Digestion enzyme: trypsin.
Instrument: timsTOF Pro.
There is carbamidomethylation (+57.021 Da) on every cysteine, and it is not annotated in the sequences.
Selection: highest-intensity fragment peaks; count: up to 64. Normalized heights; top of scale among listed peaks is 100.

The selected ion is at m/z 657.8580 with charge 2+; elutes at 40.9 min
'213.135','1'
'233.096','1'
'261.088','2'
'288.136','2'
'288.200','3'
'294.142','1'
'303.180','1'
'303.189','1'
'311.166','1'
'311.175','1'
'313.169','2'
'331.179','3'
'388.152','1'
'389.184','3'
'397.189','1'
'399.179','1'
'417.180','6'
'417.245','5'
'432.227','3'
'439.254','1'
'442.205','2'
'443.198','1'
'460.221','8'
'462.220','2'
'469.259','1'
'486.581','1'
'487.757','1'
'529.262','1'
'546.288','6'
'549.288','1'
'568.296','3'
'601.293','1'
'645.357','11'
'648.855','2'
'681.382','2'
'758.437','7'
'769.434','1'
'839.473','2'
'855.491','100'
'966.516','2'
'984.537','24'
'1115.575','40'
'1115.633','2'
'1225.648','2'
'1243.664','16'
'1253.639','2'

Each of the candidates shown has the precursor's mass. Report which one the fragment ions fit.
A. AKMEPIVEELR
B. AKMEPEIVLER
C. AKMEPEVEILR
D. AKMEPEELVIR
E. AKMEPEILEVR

Select A (AKMEPIVEELR). Looking at matched b and y ions, we get 12 for A, 8 for B, 8 for C, 8 for D and 7 for E.

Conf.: 99%
Assignments: 233.096 is int ME-CO, 261.088 is int ME, 288.200 is y2, 303.189 is a3, 313.169 is b3-H2O, 331.179 is b3, 389.184 is int KME, 417.245 is y3, 432.227 is a4, 439.254 is int EPIV, 442.205 is b4-H2O, 443.198 is b4-NH3, 460.221 is b4, 529.262 is y4-NH3, 546.288 is y4, 549.288 is y9-H2O 2+, 568.296 is int PIVEE, 645.357 is y5, 648.855 is precursor-H2O 2+, 681.382 is int PIVEEL, 758.437 is y6, 769.434 is b7, 855.491 is y7, 966.516 is y8-H2O, 984.537 is y8, 1115.575 is y9, 1225.648 is y10-H2O, 1243.664 is y10